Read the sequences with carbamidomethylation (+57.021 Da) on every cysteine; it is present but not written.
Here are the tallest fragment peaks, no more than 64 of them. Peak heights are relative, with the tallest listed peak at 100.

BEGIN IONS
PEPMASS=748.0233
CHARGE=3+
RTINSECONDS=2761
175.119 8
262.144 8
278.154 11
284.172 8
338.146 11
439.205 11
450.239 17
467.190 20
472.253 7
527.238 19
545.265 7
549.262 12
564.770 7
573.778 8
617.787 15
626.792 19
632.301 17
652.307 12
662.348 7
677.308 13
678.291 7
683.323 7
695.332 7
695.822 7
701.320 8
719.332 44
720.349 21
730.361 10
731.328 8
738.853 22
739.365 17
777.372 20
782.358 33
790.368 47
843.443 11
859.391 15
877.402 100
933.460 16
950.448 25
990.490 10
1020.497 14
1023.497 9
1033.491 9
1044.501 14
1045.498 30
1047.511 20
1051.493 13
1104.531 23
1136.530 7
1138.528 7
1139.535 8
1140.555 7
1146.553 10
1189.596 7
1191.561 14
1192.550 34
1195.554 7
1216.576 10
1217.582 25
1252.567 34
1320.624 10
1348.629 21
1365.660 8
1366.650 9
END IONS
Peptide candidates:
1) GQGFHPSAPATSGGLSASSSSSHK (confident)
Monoisotopic mass: 2241.0410 Da
Precursor mass error: +3.1 ppm
Share of listed intensity explained: 54%
Bonds covered: 13 of 23
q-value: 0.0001
Precursor neutral mass: 2241.048 Da
Residues the ladder does not order: G1-H5, P6-A8, P9-A10, H23-K24
Peak labels:
284.172  y2
545.265  y5
632.301  y6
719.332  y7
790.368  y8
877.402  y9
439.205  y9++
990.490  y10
1047.511  y11
1104.531  y12
1191.561  y13
527.238  b5
782.358  b8
950.448  b10
1051.493  b11
1138.528  b12
1195.554  b13
1252.567  b14
626.792  b14++
1365.660  b15
683.323  b15++
701.320  y7-H2O
859.391  y9-H2O
1033.491  b11-H2O
617.787  b14-H2O++
1348.629  b15-NH3
1023.497  a11
1139.535  b12 M+1

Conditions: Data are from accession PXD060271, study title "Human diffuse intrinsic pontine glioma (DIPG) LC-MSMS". The sample derives from Homo sapiens. The sample: material: cells; extract: anti-Flag immunoprecipitation. Enzyme: trypsin. MS instrument: Q Exactive HF | fragmentation: HCD.